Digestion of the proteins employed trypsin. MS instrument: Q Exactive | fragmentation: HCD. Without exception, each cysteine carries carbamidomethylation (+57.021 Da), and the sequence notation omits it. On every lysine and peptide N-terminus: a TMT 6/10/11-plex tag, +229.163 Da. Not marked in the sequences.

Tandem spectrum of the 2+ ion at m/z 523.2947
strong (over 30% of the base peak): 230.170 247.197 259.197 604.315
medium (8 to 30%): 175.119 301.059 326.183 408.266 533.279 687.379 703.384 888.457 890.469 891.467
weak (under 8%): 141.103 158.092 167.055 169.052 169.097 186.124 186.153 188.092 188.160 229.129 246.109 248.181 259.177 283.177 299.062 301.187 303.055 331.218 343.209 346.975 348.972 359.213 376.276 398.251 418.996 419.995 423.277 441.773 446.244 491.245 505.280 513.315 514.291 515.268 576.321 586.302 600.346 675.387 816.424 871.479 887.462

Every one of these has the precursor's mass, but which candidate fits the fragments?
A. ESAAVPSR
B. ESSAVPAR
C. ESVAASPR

B.

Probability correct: 0.99
Peak labels: y1-NH3 at 158.092, y1 at 175.119, y2-NH3 at 229.129, tag ion at 230.170, internal-SSA at 246.109, y3-NH3 at 326.183, a1 at 331.218, y3 at 343.209, b1 at 359.213, b2 at 446.244, a3 at 505.280, y5 at 513.315, precursor-H2O++ at 514.291, b3-H2O at 515.268, b3 at 533.279, a4 at 576.321, b4-H2O at 586.302, y6 at 600.346, b4 at 604.315, a5 at 675.387, y7 at 687.379, b5 at 703.384, b7 at 871.479